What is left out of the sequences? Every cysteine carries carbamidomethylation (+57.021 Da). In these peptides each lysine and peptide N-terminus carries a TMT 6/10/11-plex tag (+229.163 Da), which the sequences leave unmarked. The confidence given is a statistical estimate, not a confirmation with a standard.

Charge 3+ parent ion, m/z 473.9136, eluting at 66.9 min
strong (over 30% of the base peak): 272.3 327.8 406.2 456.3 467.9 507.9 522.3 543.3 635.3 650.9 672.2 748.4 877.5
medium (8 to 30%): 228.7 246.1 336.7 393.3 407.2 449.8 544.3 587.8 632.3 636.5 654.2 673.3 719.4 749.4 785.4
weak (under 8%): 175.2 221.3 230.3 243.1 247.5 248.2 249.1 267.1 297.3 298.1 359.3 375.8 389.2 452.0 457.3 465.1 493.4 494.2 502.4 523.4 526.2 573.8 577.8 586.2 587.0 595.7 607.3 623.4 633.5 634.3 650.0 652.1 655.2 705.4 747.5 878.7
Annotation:
543.3 y4
635.3 b3
406.2 y3
272.3 y4++
467.9 precursor-H2O+++
672.2 y5
748.4 b4
522.3 b2
877.5 b5
507.9 b6++
449.8 y7++
636.5 b3 M+1
393.3 b1
544.3 y4 M+1
673.3 y5 M+1
587.8 b7++
749.4 b4 M+1
407.2 y3 M+1
246.1 y2
336.7 y5++
785.4 y6
175.2 y1
623.4 b8++
523.4 b2 M+1
878.7 b5 M+1
494.2 a2
607.3 a3
What it could be: {"YELLEHCAR": "99%"}
Mass error: +0.7 ppm
Explained intensity: 75%
Bonds covered: 8 of 8
Precursor neutral mass: 1418.719 Da
Order not shown by the fragments: none

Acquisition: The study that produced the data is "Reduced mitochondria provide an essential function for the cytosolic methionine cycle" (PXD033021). The sample was taken from Paratrimastix pyriformis. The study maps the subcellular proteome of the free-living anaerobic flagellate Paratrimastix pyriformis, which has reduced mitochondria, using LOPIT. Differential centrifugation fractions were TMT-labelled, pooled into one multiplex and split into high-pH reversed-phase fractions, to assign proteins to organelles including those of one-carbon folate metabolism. Cleavage enzyme: trypsin. MS2 spectra: CID, acquired on Orbitrap Fusion. Low-resolution MS/MS; allow 0.5 m/z on fragment masses.